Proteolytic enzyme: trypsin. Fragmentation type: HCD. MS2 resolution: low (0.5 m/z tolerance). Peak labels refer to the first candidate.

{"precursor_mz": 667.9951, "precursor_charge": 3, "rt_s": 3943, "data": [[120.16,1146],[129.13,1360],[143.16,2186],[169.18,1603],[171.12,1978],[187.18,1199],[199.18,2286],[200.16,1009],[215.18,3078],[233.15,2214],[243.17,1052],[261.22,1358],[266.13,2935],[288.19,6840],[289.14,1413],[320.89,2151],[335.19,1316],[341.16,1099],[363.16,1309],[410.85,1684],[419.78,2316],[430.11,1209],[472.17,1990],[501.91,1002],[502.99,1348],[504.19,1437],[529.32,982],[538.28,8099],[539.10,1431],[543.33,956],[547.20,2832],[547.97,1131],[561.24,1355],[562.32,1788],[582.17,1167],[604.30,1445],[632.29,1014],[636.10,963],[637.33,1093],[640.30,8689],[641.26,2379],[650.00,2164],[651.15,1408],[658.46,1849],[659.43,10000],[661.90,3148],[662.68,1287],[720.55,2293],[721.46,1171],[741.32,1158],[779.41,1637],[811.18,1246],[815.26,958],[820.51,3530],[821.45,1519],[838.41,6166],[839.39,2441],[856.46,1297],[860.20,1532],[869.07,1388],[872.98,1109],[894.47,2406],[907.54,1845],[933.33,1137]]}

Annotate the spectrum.
y6+ 640.30, b10-H2O++ 538.28, y8+ 838.41, y15++ 820.51, prec-H2O+++ 661.90, b3+ 266.13, b6+ or b10++ 547.20, y8+ isotope 839.39, y6+ isotope 641.26, y4+ 472.17, y16++ 869.07, b4+ 363.16, y7+ 741.32, b9+ 933.33, y5+ 543.33

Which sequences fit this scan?
[Gln->pyro-Glu]-QGPPPSEKEC[Carbamidomethyl]APTPAPVTR
How sure: 99%

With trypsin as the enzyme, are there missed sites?
1, on the C-terminal side of K8.

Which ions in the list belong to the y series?
y4, y5, y6, y7, y8, y15 and y16.

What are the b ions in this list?
b3, b4 and b9.

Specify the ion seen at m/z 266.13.
What appears at m/z 266.13 is b3+, namely the first 3 residues (QGP), charge 1+.